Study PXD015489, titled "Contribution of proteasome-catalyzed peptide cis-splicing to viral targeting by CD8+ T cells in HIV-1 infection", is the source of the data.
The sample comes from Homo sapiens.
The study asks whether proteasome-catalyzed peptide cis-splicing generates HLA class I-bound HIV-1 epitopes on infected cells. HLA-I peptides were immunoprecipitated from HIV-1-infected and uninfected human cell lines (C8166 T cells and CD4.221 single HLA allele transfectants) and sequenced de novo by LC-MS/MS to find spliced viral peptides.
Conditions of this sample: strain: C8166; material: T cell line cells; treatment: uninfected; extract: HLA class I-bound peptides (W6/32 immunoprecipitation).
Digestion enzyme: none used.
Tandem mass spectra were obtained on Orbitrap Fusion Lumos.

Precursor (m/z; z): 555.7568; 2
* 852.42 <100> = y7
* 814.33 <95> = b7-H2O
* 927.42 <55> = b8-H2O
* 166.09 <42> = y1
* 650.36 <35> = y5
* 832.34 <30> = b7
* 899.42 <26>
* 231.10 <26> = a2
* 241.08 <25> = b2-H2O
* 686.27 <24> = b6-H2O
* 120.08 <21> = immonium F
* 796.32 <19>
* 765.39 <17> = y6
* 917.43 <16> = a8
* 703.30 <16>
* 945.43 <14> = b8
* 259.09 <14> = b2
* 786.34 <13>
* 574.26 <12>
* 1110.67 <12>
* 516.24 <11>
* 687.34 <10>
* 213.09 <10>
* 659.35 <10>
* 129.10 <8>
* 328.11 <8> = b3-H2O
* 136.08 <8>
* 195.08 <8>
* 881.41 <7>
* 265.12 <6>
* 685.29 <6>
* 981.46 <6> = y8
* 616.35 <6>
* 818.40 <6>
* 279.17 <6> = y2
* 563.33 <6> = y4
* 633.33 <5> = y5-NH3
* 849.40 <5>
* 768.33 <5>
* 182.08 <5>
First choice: EESDSRQIF
Certainty: 99%
PTMs: none
Formula: C46H71N13O19
Calculated mass: 1109.4989 Da
Backbone bonds with an ion: 7 of 8
Source protein: Proton-coupled zinc antiporter SLC30A5 (SLC30A5, Q8TAD4)
Position in protein: 412-420